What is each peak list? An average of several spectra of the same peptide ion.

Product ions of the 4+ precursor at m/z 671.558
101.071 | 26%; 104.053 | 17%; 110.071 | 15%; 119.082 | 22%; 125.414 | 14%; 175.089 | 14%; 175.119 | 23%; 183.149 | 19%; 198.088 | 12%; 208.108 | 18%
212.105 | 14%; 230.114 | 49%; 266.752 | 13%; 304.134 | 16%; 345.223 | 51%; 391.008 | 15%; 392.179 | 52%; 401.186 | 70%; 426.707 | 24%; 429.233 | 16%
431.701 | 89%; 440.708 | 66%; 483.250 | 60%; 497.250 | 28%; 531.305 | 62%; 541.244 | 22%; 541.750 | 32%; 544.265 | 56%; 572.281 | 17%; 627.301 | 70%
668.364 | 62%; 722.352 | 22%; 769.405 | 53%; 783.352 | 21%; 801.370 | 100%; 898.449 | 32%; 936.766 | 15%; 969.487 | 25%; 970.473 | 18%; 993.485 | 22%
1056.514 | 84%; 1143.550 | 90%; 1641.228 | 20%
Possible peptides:
1. (itraq4)-FHDTSS(ph)PLMATQSSAETHWAVR	moderate
2. (itraq4)-FHDTS(ph)SPLMATQSSAETHWAVR	very low
The peaks do not settle the modification site.
Protein match: Epidermal growth factor receptor substrate 15-like 1 (Eps15l1, Q60902)
Position in protein: 103-124
Explained peaks for the first candidate: 101.07 is imm(Q), 104.05 is imm(M), 110.07 is imm(H), 175.12 is y1, 212.11 is internal-TQ-H2O, 230.11 is internal-TQ, 304.13 is internal-MAT, 345.22 is y3, 401.19 is b6-H3PO4++, 429.23 is b2, 531.31 is y4, 544.27 is b3, 572.28 is y10++, 627.30 is b4-H2O, 668.36 is y5, 722.35 is y13++, 769.41 is y6, 801.37 is b6-H3PO4, 898.45 is y7, 969.49 is y8, 1056.51 is y9, 1143.55 is y10

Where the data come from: This sample is of Mus musculus origin. The peptide ions were fragmented by HCD.